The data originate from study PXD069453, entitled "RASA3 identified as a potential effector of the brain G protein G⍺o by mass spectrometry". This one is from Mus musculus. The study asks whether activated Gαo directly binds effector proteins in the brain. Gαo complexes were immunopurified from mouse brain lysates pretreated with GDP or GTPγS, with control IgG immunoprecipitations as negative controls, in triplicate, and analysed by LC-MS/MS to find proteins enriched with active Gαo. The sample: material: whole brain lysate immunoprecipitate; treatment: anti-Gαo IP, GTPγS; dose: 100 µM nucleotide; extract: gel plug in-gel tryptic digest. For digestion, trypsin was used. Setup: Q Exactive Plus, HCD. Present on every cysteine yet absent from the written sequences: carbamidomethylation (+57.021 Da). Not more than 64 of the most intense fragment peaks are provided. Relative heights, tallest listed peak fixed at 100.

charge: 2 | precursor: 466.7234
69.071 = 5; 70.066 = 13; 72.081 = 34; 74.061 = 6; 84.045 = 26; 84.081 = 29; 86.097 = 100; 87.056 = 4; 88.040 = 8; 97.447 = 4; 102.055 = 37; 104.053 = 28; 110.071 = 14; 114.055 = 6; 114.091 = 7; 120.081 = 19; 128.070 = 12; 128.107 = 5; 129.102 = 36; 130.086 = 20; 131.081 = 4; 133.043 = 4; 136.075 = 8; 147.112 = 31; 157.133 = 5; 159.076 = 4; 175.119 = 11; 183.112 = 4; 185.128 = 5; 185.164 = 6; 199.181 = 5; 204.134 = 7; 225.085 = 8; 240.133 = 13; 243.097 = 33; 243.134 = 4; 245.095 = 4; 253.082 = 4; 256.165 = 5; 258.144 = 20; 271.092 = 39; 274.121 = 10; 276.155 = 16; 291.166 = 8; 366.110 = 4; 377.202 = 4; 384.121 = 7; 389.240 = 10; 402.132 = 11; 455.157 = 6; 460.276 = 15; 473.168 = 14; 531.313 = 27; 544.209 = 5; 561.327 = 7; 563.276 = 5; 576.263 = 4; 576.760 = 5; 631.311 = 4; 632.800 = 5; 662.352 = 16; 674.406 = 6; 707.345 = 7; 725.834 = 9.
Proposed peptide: (+26)-EDMAALEK (prob. 0.85); else other (prob. 0.15)
PTMs: an acetaldehyde adduct on the N-terminus
Error: +0.2 ppm
Intensity explained: 69%
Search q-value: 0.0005
Measured neutral mass: 931.432 Da
Identified fragments:
69.071 = 5 "none"; 70.066 = 13 "none"; 72.081 = 34 "none"; 74.061 = 6 "none"; 84.045 = 26 "immonium E-H2O"; 84.081 = 29 "immonium K-NH3"; 86.097 = 100 "immonium L/I"; 87.056 = 4 "none"; 88.040 = 8 "immonium D"; 97.447 = 4 "none"; 102.055 = 37 "immonium E"; 104.053 = 28 "immonium M"; 110.071 = 14 "none"; 114.055 = 6 "none"; 114.091 = 7 "none"; 120.081 = 19 "none"; 128.070 = 12 "a1"; 128.107 = 5 "none"; 129.102 = 36 "y1-H2O"; 130.086 = 20 "y1-NH3"; 131.081 = 4 "none"; 133.043 = 4 "none"; 136.075 = 8 "none"; 147.112 = 31 "y1"; 157.133 = 5 "int(AL-CO)"; 159.076 = 4 "none"; 175.119 = 11 "none"; 183.112 = 4 "none"; 185.128 = 5 "int(AL)"; 185.164 = 6 "none"; 199.181 = 5 "none"; 204.134 = 7 "none"; 225.085 = 8 "none"; 240.133 = 13 "none"; 243.097 = 33 "a2"; 243.134 = 4 "int(LE)"; 245.095 = 4 "none"; 253.082 = 4 "b2-H2O"; 256.165 = 5 "int(AAL)"; 258.144 = 20 "y2-H2O"; 271.092 = 39 "b2"; 274.121 = 10 "int(MAA)"; 276.155 = 16 "y2"; 291.166 = 8 "none"; 366.110 = 4 "none"; 377.202 = 4 "none"; 384.121 = 7 "b3-H2O"; 389.240 = 10 "y3"; 402.132 = 11 "b3"; 455.157 = 6 "b4-H2O"; 460.276 = 15 "y4"; 473.168 = 14 "b4"; 531.313 = 27 "y5"; 544.209 = 5 "b5"; 561.327 = 7 "none"; 563.276 = 5 "none"; 576.263 = 4 "none"; 576.760 = 5 "none"; 631.311 = 4 "none"; 632.800 = 5 "none"; 662.352 = 16 "y6"; 674.406 = 6 "none"; 707.345 = 7 "none"; 725.834 = 9 "none".